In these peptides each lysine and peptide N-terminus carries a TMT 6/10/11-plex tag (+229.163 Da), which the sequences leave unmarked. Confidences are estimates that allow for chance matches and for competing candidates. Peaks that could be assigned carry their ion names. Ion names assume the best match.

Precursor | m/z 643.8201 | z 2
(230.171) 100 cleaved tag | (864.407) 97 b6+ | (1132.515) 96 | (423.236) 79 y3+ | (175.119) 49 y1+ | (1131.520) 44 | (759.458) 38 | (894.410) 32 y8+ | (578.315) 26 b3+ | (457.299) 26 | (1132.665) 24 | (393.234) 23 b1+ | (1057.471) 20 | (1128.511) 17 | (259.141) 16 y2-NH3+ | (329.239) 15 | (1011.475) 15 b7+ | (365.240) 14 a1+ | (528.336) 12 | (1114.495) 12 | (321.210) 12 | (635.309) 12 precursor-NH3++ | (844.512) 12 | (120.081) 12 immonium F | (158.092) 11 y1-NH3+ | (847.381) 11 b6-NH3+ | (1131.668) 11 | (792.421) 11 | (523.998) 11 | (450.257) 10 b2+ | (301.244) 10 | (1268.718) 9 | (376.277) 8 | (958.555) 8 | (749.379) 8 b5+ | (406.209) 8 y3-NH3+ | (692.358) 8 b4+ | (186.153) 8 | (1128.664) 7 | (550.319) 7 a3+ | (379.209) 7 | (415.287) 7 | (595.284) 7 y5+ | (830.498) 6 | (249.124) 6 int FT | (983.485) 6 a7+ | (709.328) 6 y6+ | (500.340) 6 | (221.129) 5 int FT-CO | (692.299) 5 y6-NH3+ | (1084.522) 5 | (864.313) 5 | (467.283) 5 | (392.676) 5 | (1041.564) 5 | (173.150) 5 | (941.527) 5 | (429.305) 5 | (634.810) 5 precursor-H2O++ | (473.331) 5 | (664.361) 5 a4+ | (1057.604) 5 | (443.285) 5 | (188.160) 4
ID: YGQNGDFTR
P(correct): 99%
Molecular formula: C53[13C]4H84N15[15N]O18
Calculated mass: 1285.6254 Da
Precursor mass error: +0.2 ppm
Protein: Signal recognition particle subunit SRP72 (SRP72, P33731)
Residues: 21-29
Species: Canis lupus
Precursor neutral mass: 1285.626 Da
Residues the ladder does not order: none

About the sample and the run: The analysed material came from Canis lupus familiaris. Time-resolved APEX2 proximity proteomics of ZO-1 in MDCK-II cells after a calcium switch, to follow how tight junction composition changes during belt assembly. Samples are compared with the calcium-depleted state (time zero) using TMT10plex labelling. Recorded for this sample: strain: MDCK-II. The digest was prepared with trypsin. The data come from Orbitrap Fusion Lumos.